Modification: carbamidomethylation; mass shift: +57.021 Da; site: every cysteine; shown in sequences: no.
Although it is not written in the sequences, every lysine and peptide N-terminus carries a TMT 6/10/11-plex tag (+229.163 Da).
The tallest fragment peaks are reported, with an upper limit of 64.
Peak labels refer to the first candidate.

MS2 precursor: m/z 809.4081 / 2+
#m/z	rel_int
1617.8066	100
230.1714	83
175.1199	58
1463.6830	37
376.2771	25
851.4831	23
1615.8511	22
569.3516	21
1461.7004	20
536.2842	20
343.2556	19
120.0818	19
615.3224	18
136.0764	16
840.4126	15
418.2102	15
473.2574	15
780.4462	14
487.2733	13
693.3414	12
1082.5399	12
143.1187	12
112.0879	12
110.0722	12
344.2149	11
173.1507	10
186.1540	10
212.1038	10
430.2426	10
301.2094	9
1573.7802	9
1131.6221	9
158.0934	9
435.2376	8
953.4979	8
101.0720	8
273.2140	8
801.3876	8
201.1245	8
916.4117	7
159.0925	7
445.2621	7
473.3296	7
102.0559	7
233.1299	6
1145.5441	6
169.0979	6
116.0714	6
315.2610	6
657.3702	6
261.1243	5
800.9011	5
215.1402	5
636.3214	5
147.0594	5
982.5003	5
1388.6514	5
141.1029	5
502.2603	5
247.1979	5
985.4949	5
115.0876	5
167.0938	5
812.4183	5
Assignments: 175.12 is y1, 435.24 is y3, 536.28 is y4, 982.50 is y8, 344.21 is b1, 473.26 is b2, 636.32 is b3, 693.34 is b4, 840.41 is b5, 953.50 is b6, 1082.54 is b7, 158.09 is y1-NH3, 418.21 is y3-NH3, 445.26 is a2, 812.42 is a5, 800.90 is prec-NH3++, 1617.81 is prec, 102.06 is immonium E, 112.09 is immonium R-NH3, 120.08 is immonium F, 136.08 is immonium Y, 230.17 is intact tag
Best match: NEYGFLETPYR (99%)
Calculated monoisotopic mass: 1616.8038 Da
Matched intensity: 50%
Bonds covered: 9 of 10
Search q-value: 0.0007
Protein match: DNA-directed RNA polymerase subunit beta (rpoB, Q0K606)
Position in protein: 586-596
Precursor neutral mass: 1616.802 Da
Order taken from the database: P9-Y10

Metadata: Sample origin: Cupriavidus necator H16. Recorded for this sample: strain: H16; material: cells. Peptides were produced with trypsin as the protease. What were the spectra measured on? Q Exactive. Note that fragments of known charge are reported as if singly charged.